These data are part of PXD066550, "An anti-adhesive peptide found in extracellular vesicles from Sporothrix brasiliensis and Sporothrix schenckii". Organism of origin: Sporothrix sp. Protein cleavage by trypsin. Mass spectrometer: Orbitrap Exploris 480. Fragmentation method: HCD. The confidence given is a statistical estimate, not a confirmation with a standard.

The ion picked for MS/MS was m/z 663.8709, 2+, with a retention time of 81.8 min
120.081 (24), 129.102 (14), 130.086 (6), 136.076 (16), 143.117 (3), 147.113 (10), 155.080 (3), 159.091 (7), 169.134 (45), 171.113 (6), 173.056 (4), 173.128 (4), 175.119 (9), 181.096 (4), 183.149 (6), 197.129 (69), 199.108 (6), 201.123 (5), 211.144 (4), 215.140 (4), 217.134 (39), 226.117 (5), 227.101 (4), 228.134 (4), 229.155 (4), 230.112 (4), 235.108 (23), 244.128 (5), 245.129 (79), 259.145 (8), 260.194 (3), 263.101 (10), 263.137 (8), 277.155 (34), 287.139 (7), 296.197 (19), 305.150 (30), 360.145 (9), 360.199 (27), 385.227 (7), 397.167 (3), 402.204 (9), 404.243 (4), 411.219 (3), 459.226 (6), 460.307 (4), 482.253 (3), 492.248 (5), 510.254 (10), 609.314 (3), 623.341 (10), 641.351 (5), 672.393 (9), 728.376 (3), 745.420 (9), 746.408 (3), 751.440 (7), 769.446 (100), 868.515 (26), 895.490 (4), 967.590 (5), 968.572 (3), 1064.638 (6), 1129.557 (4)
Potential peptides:
#1 DFPVVPPDSIIK - 99%
PTMs: none
Chemical formula: C63H99N13O18
Calculated monoisotopic mass: 1325.7231 Da
Share of listed intensity explained: 36%
Cleavages seen: 8 of 11
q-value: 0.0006
Protein: Alpha-1,6-mannosyltransferase mnn11 (MNN11, A0ABP0BP71)
Residues: 218-229
Neutral mass: 1325.727 Da
Order taken from the database: D1-F2, P7-D8, S9-I10
Marked peaks:
120.081 24 imm F
129.102 14 y1-H2O+
130.086 6 y1-NH3+
136.076 16 unassigned
143.117 3 unassigned
147.113 10 y1+
155.080 3 unassigned
159.091 7 unassigned
169.134 45 unassigned
171.113 6 unassigned
173.056 4 unassigned
173.128 4 unassigned
175.119 9 unassigned
181.096 4 unassigned
183.149 6 unassigned
197.129 69 unassigned
199.108 6 unassigned
201.123 5 unassigned
211.144 4 unassigned
215.140 4 unassigned
217.134 39 unassigned
226.117 5 unassigned
227.101 4 unassigned
228.134 4 unassigned
229.155 4 unassigned
230.112 4 unassigned
235.108 23 a2+
244.128 5 unassigned
245.129 79 unassigned
259.145 8 unassigned
260.194 3 y2+
263.101 10 b2+
263.137 8 unassigned
277.155 34 unassigned
287.139 7 unassigned
296.197 19 int PVV
305.150 30 unassigned
360.145 9 unassigned
360.199 27 unassigned
385.227 7 y7++
397.167 3 unassigned
402.204 9 unassigned
404.243 4 unassigned
411.219 3 unassigned
459.226 6 b4+
460.307 4 y4+
482.253 3 unassigned
492.248 5 unassigned
510.254 10 int PPDSI
609.314 3 unassigned
623.341 10 int PPDSII
641.351 5 unassigned
672.393 9 y6+
728.376 3 unassigned
745.420 9 unassigned
746.408 3 unassigned
751.440 7 y7-H2O+
769.446 100 y7+
868.515 26 y8+
895.490 4 unassigned
967.590 5 y9+
968.572 3 unassigned
1064.638 6 y10+
1129.557 4 unassigned